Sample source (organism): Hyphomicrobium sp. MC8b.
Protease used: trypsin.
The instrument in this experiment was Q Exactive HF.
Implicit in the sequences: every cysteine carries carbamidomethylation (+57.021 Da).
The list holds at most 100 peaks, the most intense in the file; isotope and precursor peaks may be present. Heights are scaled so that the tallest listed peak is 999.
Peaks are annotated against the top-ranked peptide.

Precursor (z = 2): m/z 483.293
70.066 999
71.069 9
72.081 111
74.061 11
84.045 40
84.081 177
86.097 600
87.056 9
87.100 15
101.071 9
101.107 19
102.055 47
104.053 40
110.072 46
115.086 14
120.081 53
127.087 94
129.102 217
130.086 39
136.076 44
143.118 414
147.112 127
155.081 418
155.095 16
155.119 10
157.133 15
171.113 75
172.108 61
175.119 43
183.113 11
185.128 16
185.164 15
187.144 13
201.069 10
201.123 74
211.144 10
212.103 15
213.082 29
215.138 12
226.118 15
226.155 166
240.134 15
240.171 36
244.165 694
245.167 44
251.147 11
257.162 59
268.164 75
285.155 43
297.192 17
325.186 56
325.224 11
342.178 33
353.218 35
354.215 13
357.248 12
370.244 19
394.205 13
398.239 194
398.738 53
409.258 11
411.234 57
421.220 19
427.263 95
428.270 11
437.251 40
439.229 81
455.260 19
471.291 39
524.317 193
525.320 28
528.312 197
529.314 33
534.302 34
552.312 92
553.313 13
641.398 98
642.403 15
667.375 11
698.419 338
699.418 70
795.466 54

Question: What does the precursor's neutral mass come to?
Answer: Using (m/z − 1.00728) × 2, the mass is 964.571 Da.

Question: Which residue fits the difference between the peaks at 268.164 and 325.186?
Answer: Difference 57.022, in line with glycine (G) (residue mass 57.021).

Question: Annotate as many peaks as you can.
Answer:
m/z 147.112: y1 +K
m/z 244.165: y2 +P
m/z 357.248: y3 +L
m/z 471.291: y5 +GG
m/z 528.312: y6 +G
m/z 641.398: y7 +L
m/z 698.419: y8 +G
m/z 795.466: y9 +P
m/z 398.239: y9^2
m/z 171.113: b2 +GL
m/z 268.164: b3 +P
m/z 325.186: b4 +G
m/z 552.312: b7 +LGG
m/z 129.102: y1-18
m/z 130.086: y1-17
m/z 226.155: y2-18
m/z 534.302: b7-18
m/z 143.118: a2
m/z 240.171: a3
m/z 297.192: a4
m/z 524.317: a7
m/z 127.087: int PG-28
m/z 155.081: int PG
m/z 211.144: int LP
m/z 285.155: int GLGG
m/z 439.229: int PGLGGG
m/z 70.066: immonium P
m/z 84.081: immonium K-17
m/z 86.097: immonium L/I
m/z 101.107: immonium K
m/z 71.069: immonium P+i
m/z 87.100: immonium L/I+i
m/z 245.167: y2+i
m/z 398.738: y9^2+i
m/z 525.320: a7+i
m/z 529.314: y6+i
m/z 553.313: b7+i
m/z 642.403: y7+i
m/z 699.418: y8+i

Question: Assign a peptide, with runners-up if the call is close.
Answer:
  GLPGLGGGLPK - confident

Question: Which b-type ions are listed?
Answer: b2, b3, b4 and b7.

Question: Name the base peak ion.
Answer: m/z 70.066 corresponds to immonium P, i.e. the immonium ion of proline.